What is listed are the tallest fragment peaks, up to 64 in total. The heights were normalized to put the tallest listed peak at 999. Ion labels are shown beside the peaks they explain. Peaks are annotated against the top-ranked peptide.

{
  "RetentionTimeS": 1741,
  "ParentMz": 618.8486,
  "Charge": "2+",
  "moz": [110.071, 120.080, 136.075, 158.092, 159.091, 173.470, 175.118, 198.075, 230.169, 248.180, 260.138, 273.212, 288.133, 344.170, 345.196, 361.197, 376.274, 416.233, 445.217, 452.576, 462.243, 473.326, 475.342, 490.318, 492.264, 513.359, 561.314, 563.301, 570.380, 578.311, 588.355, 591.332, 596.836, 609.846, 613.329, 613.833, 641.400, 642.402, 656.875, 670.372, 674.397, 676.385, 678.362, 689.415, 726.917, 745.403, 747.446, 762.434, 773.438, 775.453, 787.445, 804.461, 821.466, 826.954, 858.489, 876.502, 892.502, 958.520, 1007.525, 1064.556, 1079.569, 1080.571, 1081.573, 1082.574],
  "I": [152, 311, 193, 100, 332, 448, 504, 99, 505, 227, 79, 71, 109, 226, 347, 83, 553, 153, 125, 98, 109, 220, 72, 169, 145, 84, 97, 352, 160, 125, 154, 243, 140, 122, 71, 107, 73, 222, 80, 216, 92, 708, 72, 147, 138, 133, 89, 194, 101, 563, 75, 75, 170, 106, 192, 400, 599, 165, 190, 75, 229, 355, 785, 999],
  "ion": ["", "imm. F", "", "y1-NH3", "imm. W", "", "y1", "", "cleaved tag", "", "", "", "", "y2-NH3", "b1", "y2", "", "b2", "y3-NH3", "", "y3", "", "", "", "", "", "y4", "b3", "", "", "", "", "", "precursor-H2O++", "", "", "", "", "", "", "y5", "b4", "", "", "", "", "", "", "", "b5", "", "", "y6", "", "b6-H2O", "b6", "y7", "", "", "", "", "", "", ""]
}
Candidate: (+229.16)-DAFLVTWR (prob. 0.99)
Modifications: a TMT 6/10/11-plex tag on the N-terminus
Precursor error: -3.2 ppm
Intensity explained: 42%
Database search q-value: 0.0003
Organism: Chaetomium thermophilum

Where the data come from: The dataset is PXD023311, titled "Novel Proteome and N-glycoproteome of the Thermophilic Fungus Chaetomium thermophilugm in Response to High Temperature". The sample comes from Thermochaetoides thermophila. The sample: strain: CGMCC 3.17990; material: mycelium; medium: CCM medium; time: 3 days growth; temperature: 30, 50 and 55 °C mixed in one TMT set; fraction: 18. Cleavage enzyme: trypsin. Fragmentation was carried out by HCD, with Q Exactive Plus as the instrument.